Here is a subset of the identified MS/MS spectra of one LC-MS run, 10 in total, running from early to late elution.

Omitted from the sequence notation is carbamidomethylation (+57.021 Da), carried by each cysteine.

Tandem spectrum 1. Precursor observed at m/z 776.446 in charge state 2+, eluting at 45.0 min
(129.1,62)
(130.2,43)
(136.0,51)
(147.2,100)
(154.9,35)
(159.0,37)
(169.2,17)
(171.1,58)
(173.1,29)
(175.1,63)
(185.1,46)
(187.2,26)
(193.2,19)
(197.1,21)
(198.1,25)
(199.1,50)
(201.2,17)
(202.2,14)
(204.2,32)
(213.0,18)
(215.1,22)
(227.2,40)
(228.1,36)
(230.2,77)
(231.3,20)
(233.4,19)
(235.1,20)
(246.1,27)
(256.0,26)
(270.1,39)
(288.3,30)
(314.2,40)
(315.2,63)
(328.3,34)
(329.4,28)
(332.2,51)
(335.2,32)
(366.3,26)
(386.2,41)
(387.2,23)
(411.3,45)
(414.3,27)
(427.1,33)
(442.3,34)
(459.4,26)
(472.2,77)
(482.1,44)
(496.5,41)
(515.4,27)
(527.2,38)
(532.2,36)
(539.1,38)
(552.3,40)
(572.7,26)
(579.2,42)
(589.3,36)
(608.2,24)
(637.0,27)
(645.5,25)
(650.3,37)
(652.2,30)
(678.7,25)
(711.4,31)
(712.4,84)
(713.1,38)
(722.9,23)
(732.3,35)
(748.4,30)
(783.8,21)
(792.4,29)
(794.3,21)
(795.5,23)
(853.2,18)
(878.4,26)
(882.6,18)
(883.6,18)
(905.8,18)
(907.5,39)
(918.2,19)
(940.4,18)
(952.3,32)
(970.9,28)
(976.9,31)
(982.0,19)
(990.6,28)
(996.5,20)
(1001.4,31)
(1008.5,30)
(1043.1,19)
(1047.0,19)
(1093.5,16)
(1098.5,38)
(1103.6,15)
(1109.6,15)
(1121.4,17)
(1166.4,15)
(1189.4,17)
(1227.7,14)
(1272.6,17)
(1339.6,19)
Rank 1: TQQSVHLLLTVQGK
How sure: near certain, 99%
Mods: none | Monoisotopic mass: 1550.8780 Da | Order not shown by the fragments: T1-Q2, Q3-V5, H6-L7, T10-V11
Ion assignments:
147.2	y1+
204.2	y2+
332.2	y3+
532.2	y5+
645.5	y6+
1008.5	y9+
230.2	b2+
794.3	b7+
907.5	b8+
129.1	y1-H2O+
187.2	y2-NH3+
314.2	y3-H2O+
414.3	y4-NH3+
515.4	y5-NH3+
990.6	y9-H2O+
213.0	b2-NH3+
527.2	b5-NH3+
1103.6	b10-H2O+

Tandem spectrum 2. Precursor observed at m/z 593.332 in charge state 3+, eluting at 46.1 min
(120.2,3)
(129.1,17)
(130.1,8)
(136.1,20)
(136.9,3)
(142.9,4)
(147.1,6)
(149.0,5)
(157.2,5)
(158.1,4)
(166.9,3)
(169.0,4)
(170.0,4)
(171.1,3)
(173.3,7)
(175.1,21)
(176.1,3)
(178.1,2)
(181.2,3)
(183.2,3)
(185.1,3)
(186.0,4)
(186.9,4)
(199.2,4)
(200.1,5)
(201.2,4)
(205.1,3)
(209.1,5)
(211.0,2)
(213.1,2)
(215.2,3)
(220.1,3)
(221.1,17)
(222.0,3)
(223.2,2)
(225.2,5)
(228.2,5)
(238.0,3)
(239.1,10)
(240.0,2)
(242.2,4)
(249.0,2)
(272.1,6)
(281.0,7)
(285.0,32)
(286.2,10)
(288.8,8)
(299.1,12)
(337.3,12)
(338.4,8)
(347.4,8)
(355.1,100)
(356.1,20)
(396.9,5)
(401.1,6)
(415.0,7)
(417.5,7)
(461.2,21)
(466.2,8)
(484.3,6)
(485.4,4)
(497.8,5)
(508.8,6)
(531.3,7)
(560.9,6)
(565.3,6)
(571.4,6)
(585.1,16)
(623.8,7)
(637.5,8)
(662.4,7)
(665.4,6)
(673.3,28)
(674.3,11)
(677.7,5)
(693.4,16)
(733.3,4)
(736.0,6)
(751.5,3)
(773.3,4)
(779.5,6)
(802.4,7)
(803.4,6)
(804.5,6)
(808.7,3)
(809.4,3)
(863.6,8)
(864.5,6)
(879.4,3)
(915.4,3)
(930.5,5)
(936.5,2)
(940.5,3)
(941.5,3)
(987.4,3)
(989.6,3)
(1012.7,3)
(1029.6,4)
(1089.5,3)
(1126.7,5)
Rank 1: KVPPASIVAIEPDGTQR
How sure: near certain, 99%
Mods: none | Monoisotopic mass: 1776.9734 Da | Order not shown by the fragments: K1-V2, P3-I7, V8-A9, I10-E11, P12-D13, G14-Q16
Ion assignments:
175.1	y1+
461.2	y4+
673.3	y6+
337.3	y6++
915.4	y8+
228.2	b2+
693.4	b7+
863.6	b9+
200.1	a2+
674.3	y6+ M+1

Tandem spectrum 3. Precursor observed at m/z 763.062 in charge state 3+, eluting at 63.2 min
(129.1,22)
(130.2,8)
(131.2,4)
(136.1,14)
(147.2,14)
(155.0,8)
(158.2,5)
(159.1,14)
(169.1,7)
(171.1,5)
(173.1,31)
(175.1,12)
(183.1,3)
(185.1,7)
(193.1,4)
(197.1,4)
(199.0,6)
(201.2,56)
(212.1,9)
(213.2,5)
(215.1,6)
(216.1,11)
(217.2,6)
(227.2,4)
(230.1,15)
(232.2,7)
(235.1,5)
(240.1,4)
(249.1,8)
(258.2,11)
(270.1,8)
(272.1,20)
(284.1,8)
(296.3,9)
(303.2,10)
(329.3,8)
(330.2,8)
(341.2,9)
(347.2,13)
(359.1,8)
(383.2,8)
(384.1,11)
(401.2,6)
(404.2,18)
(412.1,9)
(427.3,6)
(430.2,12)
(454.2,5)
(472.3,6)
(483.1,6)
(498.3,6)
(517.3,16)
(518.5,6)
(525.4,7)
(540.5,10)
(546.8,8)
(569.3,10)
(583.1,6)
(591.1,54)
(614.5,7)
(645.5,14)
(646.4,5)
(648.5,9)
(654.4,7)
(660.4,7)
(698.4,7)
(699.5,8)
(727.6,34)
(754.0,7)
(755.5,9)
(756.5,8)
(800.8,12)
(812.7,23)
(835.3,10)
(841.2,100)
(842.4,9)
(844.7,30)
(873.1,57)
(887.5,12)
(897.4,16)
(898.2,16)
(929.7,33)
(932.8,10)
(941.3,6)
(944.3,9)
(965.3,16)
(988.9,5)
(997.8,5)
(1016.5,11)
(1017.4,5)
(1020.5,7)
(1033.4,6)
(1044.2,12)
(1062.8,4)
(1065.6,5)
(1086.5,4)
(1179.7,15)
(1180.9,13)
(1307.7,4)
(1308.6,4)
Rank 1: TGAEALGSM(+15.99)GTDTPIAVLSARPR
How sure: near certain, 99%
Mods: oxidation on M9 | Monoisotopic mass: 2286.1638 Da | Order not shown by the fragments: T1-G2, G10-T11, P14-V17, L18-R21
Ion assignments:
175.1	y1+
272.1	y2+
699.5	y6+
540.5	y10++
591.1	y11++
648.5	y12++
727.6	y14++
800.8	y15++
844.7	y16++
873.1	y17++
929.7	y18++
965.3	y19++
159.1	b2+
230.1	b3+
359.1	b4+
430.2	b5+
158.2	y1-NH3+
569.3	y5-NH3+
1062.8	y10-NH3+
212.1	b3-H2O+
341.2	b4-H2O+
412.1	b5-H2O+
525.4	b6-H2O+

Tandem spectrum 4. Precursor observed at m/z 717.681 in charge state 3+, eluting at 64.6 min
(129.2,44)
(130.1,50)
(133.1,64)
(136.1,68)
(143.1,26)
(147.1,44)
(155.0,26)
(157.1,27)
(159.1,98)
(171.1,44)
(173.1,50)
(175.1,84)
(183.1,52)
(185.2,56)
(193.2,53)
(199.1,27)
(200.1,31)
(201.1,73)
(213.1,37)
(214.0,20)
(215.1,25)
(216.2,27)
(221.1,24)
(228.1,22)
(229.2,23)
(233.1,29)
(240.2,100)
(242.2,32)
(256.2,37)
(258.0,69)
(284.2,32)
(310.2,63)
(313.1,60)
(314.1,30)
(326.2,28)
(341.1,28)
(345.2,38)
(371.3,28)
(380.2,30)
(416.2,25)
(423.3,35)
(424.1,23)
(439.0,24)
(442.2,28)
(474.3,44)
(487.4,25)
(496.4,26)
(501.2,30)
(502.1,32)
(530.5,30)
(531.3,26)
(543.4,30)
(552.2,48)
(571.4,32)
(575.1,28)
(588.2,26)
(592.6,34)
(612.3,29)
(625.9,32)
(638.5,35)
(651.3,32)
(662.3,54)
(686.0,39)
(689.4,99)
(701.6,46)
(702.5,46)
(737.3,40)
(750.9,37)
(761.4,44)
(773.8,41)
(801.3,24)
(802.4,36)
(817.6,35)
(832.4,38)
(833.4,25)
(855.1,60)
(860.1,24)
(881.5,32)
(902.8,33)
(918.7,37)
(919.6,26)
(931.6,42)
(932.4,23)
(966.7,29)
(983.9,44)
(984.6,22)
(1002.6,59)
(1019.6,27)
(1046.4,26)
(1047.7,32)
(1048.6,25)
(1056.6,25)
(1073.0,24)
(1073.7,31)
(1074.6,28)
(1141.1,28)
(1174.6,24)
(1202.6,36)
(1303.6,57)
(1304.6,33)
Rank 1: LSGMTGTAETEAAELHEIYK
How sure: near certain, 99%
Mods: none | Monoisotopic mass: 2150.0201 Da | Order not shown by the fragments: M4-E9
Ion assignments:
147.1	y1+
310.2	y2+
423.3	y3+
552.2	y4+
689.4	y5+
802.4	y6+
931.6	y7+
1002.6	y8+
1073.7	y9+
1202.6	y10+
1303.6	y11+
1019.6	y19++
201.1	b2+
258.0	b3+
575.1	b12++
371.3	b4-H2O+
173.1	a2+
502.1	y13+++ or y8++
136.1	Imm-Y
932.4	y7+ M+1
1304.6	y11+ M+1

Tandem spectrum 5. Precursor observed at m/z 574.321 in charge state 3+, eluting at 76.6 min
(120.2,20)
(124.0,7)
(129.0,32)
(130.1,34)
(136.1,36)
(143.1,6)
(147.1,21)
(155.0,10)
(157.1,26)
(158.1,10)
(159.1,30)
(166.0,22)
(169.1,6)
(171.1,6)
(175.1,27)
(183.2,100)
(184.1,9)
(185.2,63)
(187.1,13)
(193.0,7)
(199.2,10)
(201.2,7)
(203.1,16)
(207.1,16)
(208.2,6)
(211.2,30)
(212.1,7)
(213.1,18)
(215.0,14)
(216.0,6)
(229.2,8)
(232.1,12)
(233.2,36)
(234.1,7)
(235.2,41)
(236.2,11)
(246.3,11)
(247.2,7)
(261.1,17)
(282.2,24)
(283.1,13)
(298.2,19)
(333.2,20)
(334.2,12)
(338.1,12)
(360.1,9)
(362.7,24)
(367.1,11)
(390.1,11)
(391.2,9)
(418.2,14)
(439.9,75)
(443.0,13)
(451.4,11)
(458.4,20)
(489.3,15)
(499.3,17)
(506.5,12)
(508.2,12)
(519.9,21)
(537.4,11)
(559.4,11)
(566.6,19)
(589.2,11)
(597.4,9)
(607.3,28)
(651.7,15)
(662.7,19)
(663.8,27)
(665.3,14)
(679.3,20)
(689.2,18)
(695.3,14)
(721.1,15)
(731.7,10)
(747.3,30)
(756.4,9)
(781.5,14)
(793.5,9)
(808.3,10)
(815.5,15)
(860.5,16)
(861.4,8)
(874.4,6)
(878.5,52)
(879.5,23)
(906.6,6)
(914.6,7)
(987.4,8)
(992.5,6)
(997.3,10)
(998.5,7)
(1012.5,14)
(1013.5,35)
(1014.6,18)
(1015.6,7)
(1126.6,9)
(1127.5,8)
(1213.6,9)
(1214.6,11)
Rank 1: PIAILSEHIDLADSVK
How sure: near certain, 99%
Mods: none | Monoisotopic mass: 1719.9407 Da | Order not shown by the fragments: P1-I2, D10-D13
Ion assignments:
147.1	y1+
246.3	y2+
333.2	y3+
747.3	y7+
860.5	y8+
997.3	y9+
499.3	y9++
1126.6	y10+
1213.6	y11+
607.3	y11++
663.8	y12++
211.2	b2+
282.2	b3+
508.2	b5+
129.0	y1-H2O+
130.1	y1-NH3+
193.0	b2-H2O+
183.2	a2+
998.5	y9+ M+1

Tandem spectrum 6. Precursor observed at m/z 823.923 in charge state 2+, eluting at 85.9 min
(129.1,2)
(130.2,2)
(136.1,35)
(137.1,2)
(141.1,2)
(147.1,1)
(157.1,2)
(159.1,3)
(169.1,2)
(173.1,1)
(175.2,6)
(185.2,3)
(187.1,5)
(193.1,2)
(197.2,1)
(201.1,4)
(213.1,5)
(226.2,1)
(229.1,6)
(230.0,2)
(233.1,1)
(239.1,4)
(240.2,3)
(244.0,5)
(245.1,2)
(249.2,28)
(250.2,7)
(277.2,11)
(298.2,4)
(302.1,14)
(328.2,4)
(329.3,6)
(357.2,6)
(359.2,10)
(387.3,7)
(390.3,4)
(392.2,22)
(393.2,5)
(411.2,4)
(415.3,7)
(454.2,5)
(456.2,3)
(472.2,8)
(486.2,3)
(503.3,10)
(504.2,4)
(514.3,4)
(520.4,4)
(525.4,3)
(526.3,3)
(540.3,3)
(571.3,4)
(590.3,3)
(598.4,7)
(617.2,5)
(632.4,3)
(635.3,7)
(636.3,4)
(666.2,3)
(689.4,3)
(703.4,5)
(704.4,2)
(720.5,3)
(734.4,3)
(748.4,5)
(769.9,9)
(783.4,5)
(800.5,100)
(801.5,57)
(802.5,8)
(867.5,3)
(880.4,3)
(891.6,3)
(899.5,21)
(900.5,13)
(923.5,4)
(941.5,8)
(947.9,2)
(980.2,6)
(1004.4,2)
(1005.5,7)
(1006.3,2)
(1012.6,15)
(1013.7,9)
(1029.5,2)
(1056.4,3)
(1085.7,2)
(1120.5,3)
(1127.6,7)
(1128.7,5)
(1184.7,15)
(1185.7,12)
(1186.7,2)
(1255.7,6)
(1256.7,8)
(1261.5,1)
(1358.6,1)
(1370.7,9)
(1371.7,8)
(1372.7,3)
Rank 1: YLDAGDLVPAELTNR
How sure: near certain, 99%
Mods: none | Monoisotopic mass: 1645.8312 Da | Order not shown by the fragments: Y1-L2, T13-N14
Ion assignments:
175.2	y1+
390.3	y3+
503.3	y4+
632.4	y5+
703.4	y6+
800.5	y7+
899.5	y8+
1012.6	y9+
1127.6	y10+
1184.7	y11+
1255.7	y12+
1370.7	y13+
277.2	b2+
392.2	b3+
635.3	b6+
748.4	b7+
783.4	y7-NH3+
617.2	b6-H2O+
249.2	a2+
393.2	b3+ M+1
504.2	y4+ M+1
636.3	b6+ M+1
704.4	y6+ M+1
801.5	y7+ M+1
900.5	y8+ M+1
1013.7	y9+ M+1
1128.7	y10+ M+1
1185.7	y11+ M+1
1371.7	y13+ M+1

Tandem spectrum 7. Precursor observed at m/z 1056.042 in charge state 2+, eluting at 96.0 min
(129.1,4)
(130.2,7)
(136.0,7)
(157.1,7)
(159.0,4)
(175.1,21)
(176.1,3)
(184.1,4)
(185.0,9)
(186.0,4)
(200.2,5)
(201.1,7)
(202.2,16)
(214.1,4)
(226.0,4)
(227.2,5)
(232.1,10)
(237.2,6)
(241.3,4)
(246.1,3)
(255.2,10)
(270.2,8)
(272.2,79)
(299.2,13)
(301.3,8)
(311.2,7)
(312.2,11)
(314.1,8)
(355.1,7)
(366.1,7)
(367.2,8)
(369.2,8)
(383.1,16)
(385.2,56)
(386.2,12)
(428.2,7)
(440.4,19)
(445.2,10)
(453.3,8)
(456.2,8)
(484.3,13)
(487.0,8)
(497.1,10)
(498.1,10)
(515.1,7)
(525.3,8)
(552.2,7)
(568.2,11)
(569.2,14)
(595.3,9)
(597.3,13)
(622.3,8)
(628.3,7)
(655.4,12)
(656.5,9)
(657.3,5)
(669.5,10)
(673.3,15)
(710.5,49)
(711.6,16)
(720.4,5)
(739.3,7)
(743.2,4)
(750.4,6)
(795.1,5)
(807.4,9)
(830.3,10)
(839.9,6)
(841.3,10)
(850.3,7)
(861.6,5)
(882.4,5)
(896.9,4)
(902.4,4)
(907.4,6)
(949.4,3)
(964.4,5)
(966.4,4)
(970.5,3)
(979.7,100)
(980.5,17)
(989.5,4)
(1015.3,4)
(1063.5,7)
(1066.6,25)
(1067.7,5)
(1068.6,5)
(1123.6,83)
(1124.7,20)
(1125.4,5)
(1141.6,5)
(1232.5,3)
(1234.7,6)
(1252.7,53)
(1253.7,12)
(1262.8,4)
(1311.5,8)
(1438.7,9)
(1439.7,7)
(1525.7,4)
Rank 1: LANSEASWEGSPGDLLVIPR
How sure: near certain, 99%
Mods: none | Monoisotopic mass: 2110.0695 Da | Order not shown by the fragments: L1-A2, A6-S7, G13-D14
Ion assignments:
175.1	y1+
272.2	y2+
385.2	y3+
484.3	y4+
597.3	y5+
710.5	y6+
882.4	y8+
979.7	y9+
1066.6	y10+
1123.6	y11+
1252.7	y12+
1438.7	y13+
185.0	b2+
299.2	b3+
386.2	b4+
515.1	b5+
673.3	b7+
367.2	y3-H2O+
807.4	y7-H2O+
1234.7	y12-H2O+
369.2	b4-NH3+
497.1	b5-H2O+
498.1	b5-NH3+
568.2	b6-H2O+
569.2	b6-NH3+
655.4	b7-H2O+
841.3	b8-H2O+
970.5	b9-H2O+
159.0	Imm-W
711.6	y6+ M+1
1067.7	y10+ M+1
1124.7	y11+ M+1
1253.7	y12+ M+1
1439.7	y13+ M+1

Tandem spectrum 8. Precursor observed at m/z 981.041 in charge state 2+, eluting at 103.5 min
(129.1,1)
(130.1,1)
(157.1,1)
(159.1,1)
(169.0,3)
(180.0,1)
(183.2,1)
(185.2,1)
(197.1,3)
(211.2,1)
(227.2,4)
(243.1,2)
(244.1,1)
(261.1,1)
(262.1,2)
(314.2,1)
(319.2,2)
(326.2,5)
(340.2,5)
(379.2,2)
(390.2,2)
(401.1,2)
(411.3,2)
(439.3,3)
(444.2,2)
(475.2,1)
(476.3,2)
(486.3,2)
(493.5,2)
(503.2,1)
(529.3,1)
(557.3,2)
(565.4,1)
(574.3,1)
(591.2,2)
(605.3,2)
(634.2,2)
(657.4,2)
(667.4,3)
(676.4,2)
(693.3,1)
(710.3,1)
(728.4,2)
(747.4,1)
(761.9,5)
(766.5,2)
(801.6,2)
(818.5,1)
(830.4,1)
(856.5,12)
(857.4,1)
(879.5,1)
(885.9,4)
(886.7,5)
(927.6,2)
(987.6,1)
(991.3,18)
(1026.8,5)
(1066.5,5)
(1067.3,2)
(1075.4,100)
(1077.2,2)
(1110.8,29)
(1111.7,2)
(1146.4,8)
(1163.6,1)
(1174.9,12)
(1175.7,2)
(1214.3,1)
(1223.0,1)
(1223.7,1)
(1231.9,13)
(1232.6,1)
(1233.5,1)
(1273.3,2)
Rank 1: VPELPGAGSLLAPPWTVEK
How sure: very likely, 90%
Mods: none | Monoisotopic mass: 1960.0670 Da | Order not shown by the fragments: V1-P2, P5-L11, P13-K19
Ion assignments:
856.5	y7+
927.6	y8+
761.9	y15++
197.1	b2+
326.2	b3+
439.3	b4+
169.0	a2+
411.3	a4+
1174.9	a13+
857.4	y7+ M+1

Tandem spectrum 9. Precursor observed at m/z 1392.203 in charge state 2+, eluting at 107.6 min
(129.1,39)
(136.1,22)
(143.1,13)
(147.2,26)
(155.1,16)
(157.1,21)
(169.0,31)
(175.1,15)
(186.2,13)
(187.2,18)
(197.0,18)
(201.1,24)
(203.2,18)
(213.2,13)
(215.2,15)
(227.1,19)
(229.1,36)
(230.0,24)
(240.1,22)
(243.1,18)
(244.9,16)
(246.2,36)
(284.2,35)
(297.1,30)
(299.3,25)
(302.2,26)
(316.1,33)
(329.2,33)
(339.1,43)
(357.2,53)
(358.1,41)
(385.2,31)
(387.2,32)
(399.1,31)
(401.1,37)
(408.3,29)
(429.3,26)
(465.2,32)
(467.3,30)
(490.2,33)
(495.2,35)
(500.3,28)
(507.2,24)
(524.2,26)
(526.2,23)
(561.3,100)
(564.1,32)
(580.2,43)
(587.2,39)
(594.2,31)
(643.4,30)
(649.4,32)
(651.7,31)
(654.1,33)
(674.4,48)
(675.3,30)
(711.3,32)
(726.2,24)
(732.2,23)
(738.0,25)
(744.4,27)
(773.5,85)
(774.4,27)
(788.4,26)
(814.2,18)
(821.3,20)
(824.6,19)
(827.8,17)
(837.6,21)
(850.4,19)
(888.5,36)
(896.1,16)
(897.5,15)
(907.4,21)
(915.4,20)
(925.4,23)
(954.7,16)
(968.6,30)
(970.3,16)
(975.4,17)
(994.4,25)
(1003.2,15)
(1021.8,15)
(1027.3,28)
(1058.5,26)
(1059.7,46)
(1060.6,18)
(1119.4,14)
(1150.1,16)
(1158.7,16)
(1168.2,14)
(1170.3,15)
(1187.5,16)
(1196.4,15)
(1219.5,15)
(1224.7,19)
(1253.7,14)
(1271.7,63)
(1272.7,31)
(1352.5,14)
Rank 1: GVIDEYFTGTTSQLGGVGLDVLADEVK
How sure: near certain, 99%
Mods: none | Monoisotopic mass: 2782.3913 Da | Order not shown by the fragments: G1-V2, I3-D4, E5-T8, G9-L14, G15-V17, G18-L19, D24-E25
Ion assignments:
147.2	y1+
246.2	y2+
490.2	y4+
561.3	y5+
674.4	y6+
773.5	y7+
888.5	y8+
1058.5	y10+
1271.7	y13+
157.1	b2+
385.2	b4+
925.4	b8+
907.4	b8-H2O+
129.1	a2+
897.5	a8+
136.1	Imm-Y
774.4	y7+ M+1
1272.7	y13+ M+1

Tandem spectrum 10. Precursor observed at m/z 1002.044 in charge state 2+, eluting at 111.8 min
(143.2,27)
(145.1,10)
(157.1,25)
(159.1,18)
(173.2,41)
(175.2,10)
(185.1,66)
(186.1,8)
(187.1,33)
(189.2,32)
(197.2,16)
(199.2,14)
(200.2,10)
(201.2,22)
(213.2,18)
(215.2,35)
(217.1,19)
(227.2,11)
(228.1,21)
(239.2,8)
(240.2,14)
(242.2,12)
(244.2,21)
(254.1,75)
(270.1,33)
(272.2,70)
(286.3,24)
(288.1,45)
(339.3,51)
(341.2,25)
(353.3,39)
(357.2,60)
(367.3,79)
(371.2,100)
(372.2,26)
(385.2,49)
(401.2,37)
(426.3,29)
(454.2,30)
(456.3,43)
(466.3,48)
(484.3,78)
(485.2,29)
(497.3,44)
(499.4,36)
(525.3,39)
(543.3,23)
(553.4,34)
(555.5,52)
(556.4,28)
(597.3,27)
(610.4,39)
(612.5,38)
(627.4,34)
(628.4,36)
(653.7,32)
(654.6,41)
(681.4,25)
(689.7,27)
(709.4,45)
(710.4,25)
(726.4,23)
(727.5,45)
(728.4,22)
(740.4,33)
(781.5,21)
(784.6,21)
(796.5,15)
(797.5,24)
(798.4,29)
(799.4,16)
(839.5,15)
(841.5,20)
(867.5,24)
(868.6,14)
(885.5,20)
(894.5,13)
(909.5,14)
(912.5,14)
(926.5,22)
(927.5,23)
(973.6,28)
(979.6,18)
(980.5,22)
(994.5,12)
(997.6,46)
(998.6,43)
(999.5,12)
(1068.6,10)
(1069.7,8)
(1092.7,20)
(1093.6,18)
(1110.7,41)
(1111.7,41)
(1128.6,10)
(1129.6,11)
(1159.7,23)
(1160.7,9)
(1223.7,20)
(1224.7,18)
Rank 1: ALESTGFADIAENLLAVLR
How sure: very likely, 90%
Mods: none | Monoisotopic mass: 2002.0735 Da | Order not shown by the fragments: A1-L2, E3-S4, T5-D9, N13-V17
Ion assignments:
175.2	y1+
288.1	y2+
798.4	y7+
927.5	y8+
998.6	y9+
1111.7	y10+
185.1	b2+
401.2	b4+
270.1	y2-H2O+
553.4	y5-H2O+
781.5	y7-NH3+
909.5	y8-H2O+
980.5	y9-H2O+
484.3	b5-H2O+
286.3	a3+
157.1	a2+ or y1-H2O+
485.2	b5-H2O+ M+1
799.4	y7+ M+1
999.5	y9+ M+1

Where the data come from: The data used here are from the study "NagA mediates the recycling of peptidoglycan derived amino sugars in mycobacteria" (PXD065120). The biological material was derived from Mycolicibacterium smegmatis. Conditions of this sample: material: whole cells; medium: Middlebrook 7H9; time: mid-exponential phase (OD600 0.8); genotype: nagA deletion mutant. Proteins were subjected to digestion with trypsin. Measurements were performed with Orbitrap Fusion as the instrument. Fragment m/z values are accurate only to about 0.5.